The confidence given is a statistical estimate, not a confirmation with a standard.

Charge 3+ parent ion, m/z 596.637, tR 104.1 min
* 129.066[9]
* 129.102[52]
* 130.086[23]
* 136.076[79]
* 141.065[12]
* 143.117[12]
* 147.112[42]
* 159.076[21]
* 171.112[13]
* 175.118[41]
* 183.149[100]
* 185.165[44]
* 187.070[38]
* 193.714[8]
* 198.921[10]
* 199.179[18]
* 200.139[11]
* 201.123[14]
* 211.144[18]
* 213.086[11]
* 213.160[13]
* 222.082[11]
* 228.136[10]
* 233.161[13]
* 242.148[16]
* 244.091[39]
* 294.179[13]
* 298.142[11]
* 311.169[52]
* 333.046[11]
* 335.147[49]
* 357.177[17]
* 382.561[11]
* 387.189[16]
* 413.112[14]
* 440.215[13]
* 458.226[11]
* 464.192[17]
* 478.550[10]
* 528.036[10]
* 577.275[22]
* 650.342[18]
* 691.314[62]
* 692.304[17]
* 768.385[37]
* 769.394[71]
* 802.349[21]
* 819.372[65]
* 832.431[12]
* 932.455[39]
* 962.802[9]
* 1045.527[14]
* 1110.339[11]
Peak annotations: 175.118: y1 +R | 335.147: y2 +C(+57.02) | 464.192: y3 +E | 577.275: y4 +L | 691.314: y5 +N | 819.372: y6 +Q | 932.455: y7 +L | 1045.527: y8 +L | 187.070: b2 +AD | 244.091: b3 +G | 357.177: b4 +I | 458.226: b5 +T | 802.349: y6-NH3 | 440.215: b5-H2O | 159.076: a2 | 387.189: int DGIT
ID: ADGITGEVLLQNLEC(+57.02)R (0.99)
Explained intensity: 36%
Backbone bonds with an ion: 12 of 15
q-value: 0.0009
Neutral mass: 1786.889 Da
Order not shown by the fragments: A1-D2, G6-V8

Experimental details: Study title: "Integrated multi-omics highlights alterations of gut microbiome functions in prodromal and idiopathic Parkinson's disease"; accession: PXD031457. Recorded for this sample: organism: human gut metagenome; material: feces. The protein sample was treated with trypsin for digestion. Spectra were acquired on Q Exactive HF.